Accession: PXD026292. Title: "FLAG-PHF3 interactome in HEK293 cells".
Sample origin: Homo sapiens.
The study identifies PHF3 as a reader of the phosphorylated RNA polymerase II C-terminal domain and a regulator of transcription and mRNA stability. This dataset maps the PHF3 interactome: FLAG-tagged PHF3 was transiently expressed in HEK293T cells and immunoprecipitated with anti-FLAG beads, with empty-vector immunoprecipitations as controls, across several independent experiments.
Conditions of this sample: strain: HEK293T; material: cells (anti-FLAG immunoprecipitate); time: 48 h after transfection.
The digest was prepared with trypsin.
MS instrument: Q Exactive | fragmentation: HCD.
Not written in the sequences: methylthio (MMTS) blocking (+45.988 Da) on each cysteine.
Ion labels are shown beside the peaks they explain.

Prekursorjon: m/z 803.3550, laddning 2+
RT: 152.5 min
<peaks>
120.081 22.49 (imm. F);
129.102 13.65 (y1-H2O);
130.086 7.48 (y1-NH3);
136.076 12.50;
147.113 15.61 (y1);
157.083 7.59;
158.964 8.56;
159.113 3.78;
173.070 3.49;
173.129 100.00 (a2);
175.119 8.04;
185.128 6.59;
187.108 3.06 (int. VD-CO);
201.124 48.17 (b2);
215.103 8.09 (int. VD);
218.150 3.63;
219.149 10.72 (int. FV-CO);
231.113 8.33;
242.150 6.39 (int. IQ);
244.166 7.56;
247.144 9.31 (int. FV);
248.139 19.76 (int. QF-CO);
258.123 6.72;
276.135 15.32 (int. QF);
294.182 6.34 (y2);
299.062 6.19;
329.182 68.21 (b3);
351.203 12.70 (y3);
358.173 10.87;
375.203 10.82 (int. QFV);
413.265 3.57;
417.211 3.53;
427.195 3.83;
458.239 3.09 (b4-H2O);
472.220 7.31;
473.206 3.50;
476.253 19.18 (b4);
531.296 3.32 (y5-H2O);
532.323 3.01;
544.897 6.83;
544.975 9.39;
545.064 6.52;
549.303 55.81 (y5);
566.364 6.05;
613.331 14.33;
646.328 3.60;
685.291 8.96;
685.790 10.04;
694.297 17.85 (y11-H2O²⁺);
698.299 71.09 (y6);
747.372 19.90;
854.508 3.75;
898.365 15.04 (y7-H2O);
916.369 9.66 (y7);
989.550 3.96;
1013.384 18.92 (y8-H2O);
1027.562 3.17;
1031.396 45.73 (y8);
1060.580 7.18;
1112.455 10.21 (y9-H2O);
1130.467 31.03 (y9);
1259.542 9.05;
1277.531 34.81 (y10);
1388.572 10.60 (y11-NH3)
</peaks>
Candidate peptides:
1) SIQFVDW[+31.9898]CPTGFK (prob. 90%)
Theoretical neutral mass: 1604.7003 Da
Intensity explained: 76%
Bond coverage: 10 of 12
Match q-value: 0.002